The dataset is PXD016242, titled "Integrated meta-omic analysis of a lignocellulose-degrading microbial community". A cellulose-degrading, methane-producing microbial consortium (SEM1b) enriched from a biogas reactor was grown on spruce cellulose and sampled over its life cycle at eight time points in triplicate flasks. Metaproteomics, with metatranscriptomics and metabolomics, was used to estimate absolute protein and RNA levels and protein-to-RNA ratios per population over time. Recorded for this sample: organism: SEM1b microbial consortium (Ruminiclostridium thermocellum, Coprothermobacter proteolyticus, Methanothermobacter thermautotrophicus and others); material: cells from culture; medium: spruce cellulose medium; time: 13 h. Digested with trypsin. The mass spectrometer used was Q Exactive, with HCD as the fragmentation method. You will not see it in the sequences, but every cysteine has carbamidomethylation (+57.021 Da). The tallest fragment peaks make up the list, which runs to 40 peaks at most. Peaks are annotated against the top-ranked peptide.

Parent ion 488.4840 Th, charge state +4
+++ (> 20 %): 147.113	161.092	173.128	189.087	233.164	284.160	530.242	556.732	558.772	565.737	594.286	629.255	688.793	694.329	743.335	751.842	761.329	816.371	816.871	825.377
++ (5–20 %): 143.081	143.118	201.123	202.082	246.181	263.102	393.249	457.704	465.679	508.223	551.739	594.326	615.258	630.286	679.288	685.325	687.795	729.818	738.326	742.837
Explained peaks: none made
Ranked matches: unidentified
Neutral mass: 1949.907 Da